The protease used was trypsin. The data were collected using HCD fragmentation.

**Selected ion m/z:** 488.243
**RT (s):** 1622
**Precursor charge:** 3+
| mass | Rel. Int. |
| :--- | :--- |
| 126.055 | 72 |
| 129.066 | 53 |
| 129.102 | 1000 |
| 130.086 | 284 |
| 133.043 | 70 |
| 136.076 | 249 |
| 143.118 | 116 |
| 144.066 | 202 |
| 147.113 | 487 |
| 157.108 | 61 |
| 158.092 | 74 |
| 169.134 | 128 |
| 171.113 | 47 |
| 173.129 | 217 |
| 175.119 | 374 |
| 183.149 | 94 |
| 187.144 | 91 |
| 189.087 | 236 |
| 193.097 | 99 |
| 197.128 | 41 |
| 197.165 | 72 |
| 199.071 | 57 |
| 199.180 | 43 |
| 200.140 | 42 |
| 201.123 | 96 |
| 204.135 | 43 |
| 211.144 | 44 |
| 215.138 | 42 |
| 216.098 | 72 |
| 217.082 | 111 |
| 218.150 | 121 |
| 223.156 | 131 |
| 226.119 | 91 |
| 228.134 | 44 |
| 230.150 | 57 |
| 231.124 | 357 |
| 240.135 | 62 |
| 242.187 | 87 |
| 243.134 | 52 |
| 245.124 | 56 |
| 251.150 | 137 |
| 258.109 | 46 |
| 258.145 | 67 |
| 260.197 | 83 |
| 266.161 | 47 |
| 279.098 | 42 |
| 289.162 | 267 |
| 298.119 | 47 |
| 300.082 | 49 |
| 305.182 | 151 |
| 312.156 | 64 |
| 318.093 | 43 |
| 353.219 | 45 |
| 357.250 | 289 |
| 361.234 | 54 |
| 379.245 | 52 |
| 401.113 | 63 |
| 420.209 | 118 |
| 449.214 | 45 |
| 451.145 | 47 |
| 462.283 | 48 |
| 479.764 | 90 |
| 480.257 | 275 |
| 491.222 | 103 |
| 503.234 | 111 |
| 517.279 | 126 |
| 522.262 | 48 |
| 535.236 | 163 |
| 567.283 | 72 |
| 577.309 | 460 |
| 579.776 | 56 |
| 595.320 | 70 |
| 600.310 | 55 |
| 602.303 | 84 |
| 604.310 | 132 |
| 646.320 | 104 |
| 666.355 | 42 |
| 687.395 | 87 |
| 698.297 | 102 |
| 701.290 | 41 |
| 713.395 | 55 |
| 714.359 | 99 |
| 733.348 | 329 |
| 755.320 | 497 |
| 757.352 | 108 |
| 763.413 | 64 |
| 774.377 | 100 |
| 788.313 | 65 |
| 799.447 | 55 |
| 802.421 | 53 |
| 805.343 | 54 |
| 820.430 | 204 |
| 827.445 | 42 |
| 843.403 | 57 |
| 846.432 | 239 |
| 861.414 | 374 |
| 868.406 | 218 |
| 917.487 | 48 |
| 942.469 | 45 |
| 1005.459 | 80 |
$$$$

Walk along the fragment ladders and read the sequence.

The precursor sits at m/z 488.243 with charge 3+, so the neutral mass is 1461.707 Da.

y fragments, read from the C-terminus, starting with one water and one proton (19.018):
y1 147.113: +128.095 = K
y2 218.150: +71.037 = A
y3 305.182: +87.032 = S
y4 420.209: +115.027 = D
y5 535.236: +115.027 = D
y6 698.297: +163.061 = Y
y7 755.320: +57.023 = G
y8 868.406: +113.086 = L/I
y9 1005.459: +137.053 = H
From the last y ion to the whole peptide (MH+): 457.26 = an open gap

b ladder from the N-terminus, baseline proton = 1.007:
b2 217.082: +216.075 = a gap that could be D + T, or E + S
b? 595.320: +378.238 = an open gap

From b 217.082, y 1005.459 and the neutral mass: 241.18 = a gap that could be K + L/I

Putting the steps together: <gap 216.075><gap 241.18>HLGYDDSAK. This is not a full sequence. Read L as L or I.

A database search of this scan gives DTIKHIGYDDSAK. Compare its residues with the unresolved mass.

216.075: DT, 216.075 by calculation
241.18: IK, 241.179 by calculation
The whole peptide comes to 1461.710 Da, against 1461.707 measured.

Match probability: 99%
Matched peaks:
| m/z | ion |
|---|---|
| 129.102 | y1-H2O+ |
| 130.086 | y1-NH3+ |
| 136.076 | immonium Y |
| 147.113 | y1+ |
| 189.087 | a2+ |
| 199.071 | b2-H2O+ |
| 200.140 | y2-H2O+ |
| 201.123 | y2-NH3+ |
| 217.082 | b2+ |
| 218.150 | y2+ |
| 289.162 | b5-H2O++ |
| 300.082 | DDS-H2O internal |
| 305.182 | y3+ |
| 312.156 | b3-H2O+ |
| 318.093 | DDS internal |
| 379.245 | IKH internal |
| 420.209 | y4+ |
| 451.145 | GYDD internal |
| 503.234 | y9++ |
| 522.262 | b9++ |
| 535.236 | y5+ |
| 567.283 | y10++ |
| 577.309 | b5-H2O+ |
| 579.776 | b10++ |
| 595.320 | b5+ |
| 698.297 | y6+ |
| 755.320 | y7+ |
| 868.406 | y8+ |
| 1005.459 | y9+ |